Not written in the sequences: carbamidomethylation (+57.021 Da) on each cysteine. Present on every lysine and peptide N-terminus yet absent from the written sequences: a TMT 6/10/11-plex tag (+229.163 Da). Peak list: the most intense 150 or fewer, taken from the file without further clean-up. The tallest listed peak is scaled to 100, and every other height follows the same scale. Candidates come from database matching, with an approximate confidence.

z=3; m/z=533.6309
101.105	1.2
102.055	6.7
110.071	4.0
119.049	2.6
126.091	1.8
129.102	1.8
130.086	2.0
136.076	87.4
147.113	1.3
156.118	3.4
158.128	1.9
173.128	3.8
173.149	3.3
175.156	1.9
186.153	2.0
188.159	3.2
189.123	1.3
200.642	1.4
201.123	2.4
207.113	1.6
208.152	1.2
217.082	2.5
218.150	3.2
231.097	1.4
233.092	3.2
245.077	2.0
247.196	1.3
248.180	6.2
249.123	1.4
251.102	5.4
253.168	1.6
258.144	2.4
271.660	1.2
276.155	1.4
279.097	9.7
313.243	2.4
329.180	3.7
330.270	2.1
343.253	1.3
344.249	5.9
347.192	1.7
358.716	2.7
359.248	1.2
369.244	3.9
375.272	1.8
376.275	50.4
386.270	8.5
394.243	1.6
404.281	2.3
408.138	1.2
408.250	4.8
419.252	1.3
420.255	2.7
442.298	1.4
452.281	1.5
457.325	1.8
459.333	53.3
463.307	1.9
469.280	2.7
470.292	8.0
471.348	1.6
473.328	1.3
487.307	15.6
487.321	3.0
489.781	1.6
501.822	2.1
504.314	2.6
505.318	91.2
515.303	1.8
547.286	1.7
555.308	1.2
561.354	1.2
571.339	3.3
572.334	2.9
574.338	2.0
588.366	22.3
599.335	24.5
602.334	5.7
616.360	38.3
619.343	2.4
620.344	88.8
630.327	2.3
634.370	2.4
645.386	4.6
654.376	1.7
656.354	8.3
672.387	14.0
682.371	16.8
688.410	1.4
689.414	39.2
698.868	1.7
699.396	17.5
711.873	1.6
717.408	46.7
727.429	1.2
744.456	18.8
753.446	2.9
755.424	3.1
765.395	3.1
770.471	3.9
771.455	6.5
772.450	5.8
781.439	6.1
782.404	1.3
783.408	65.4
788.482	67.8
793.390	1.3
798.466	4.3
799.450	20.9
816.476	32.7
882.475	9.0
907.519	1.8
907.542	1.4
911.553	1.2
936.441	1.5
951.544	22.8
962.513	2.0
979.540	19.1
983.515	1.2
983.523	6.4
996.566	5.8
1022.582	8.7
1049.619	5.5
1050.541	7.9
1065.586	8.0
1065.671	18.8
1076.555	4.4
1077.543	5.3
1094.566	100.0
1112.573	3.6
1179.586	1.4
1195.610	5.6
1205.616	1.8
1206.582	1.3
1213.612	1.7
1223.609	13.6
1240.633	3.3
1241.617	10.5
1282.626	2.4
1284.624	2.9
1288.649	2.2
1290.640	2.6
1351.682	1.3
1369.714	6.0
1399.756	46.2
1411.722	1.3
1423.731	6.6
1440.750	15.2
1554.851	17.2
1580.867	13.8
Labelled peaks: 376.275: y(1); 505.318: y(2); 620.344: y(3); 783.408: y(4); 882.475: y(5); 983.523: y(6); 1112.573: y(7); 1213.612: y(8); 386.270: b(1); 487.321: b(2); 616.360: b(3); 717.408: b(4); 816.476: b(5); 979.540: b(6); 1094.566: b(7); 1223.609: b(8); 359.248: y(1)-NH3; 487.307: y(2)-H2O; 602.334: y(3)-H2O; 765.395: y(4)-H2O; 1195.610: y(8)-H2O; 470.292: b(2)-NH3; 599.335: b(3)-NH3; 699.396: b(4)-H2O; 798.466: b(5)-H2O; 799.450: b(5)-NH3; 962.513: b(6)-NH3; 1076.555: b(7)-H2O; 1077.543: b(7)-NH3; 1206.582: b(8)-NH3; 588.366: a(3); 689.414: a(4); 788.482: a(5); 951.544: a(6); 173.128: internal TV-CO; 201.123: internal TV; 217.082: internal DE-CO; 231.097: internal TE; 245.077: internal DE; 251.102: internal YD-CO; 279.097: internal YD; 408.138: internal YDE; 102.055: imm E; 136.076: imm Y
ID: RTETVYDEK (high)
Modified residues: only the fixed ones; Elemental formula: C64[13C]8H117N15[15N]2O23; Explained intensity: 67%; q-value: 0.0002; Organism: Staphylococcus aureus

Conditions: The sample derives from Staphylococcus aureus. Sample conditions: tmt mix: ticagrelor doses and temperatures (2D thermal proteome profiling). Proteolysis: trypsin. The instrument was Q Exactive.